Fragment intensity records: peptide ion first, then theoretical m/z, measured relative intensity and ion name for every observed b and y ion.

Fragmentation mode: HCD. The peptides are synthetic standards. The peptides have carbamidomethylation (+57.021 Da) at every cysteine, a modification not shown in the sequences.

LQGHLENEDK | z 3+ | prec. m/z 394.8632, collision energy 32
147.113 68 y1
218.619 2 b4 2+
242.150 9 b2
262.140 100 y2
275.161 1 b5 2+
299.171 1 b3
339.682 1 b6 2+
374.180 5 y6 2+
436.230 14 b4
442.709 54 y7 2+
461.225 1 b8 2+
471.220 32 y8 2+
505.225 41 y4
535.249 5 y9 2+
634.268 54 y5
678.357 2 b6
747.352 61 y6
884.411 8 y7
941.432 3 y8

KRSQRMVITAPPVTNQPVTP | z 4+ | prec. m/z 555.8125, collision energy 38
116.071 58 y1
217.118 25 y2
391.229 7 b10 3+
423.580 11 b11 3+
455.931 3 b12 3+
550.821 16 b9 2+
560.651 3 b15 3+
586.340 100 b10 2+
603.337 5 b16 3+
634.866 11 b11 2+
683.393 7 b12 2+
732.927 31 b13 2+
783.451 4 b14 2+
840.472 9 b15 2+
904.502 10 b16 2+

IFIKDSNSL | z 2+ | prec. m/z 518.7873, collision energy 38
132.102 70 y1
219.134 47 y2
261.160 100 b2
333.177 4 y3
374.244 8 b3
502.339 2 b4
535.236 4 y5
617.366 12 b5
663.331 71 y6
704.398 8 b6
776.415 66 y7
818.441 14 b7
905.473 14 b8
923.483 30 y8

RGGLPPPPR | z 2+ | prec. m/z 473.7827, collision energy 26
175.119 59 y1
214.130 5 b2
241.148 62 b5 2+
272.172 6 y2
282.169 17 y5 2+
289.674 100 b6 2+
338.200 29 b7 2+
338.711 10 y6 2+
369.224 9 y3
384.235 96 b4
466.277 19 y4
481.288 36 b5
563.330 78 y5
578.341 36 b6
675.394 12 b7
733.436 9 y7
772.446 35 b8
790.457 73 y8

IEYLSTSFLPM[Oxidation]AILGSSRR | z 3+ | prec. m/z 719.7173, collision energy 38
175.119 15 y1
243.134 100 b2
331.220 1 y2
338.198 1 y6 2+
394.741 1 y7 2+
406.197 23 b3
418.252 2 y3
430.259 2 y8 2+
505.284 1 y4
519.281 2 b4
552.303 10 y10 2+
562.306 3 y5
608.845 3 y11 2+
675.390 3 y6
682.379 4 y12 2+
725.895 7 y13 2+
776.419 8 y14 2+
794.393 1 b7
819.935 21 y15 2+
859.511 2 y8
876.477 7 y16 2+
958.009 7 y17 2+
1006.546 1 y9
1103.599 3 y10
1216.683 1 y11

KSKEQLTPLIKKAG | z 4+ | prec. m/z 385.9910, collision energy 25
147.076 4 y2
202.137 3 y4 2+
216.134 6 b2
237.140 1 b4 2+
258.679 12 y5 2+
272.492 1 b7 3+
275.171 20 y3
314.211 1 y9 3+
315.221 1 y6 2+
344.229 1 b3
356.897 1 y10 3+
357.711 2 b6 2+
363.747 45 y7 2+
403.266 56 y4
408.235 24 b7 2+
414.271 19 y8 2+
442.610 6 y12 3+
456.761 14 b8 2+
470.813 9 y9 2+
471.621 100 y13 3+
489.308 1 b13 3+
513.303 12 b9 2+
516.350 31 y5
534.842 3 y10 2+
599.364 8 y11 2+
601.330 1 b5
629.434 4 y6
714.414 1 b6
726.487 11 y7
815.462 1 b7
827.535 1 y8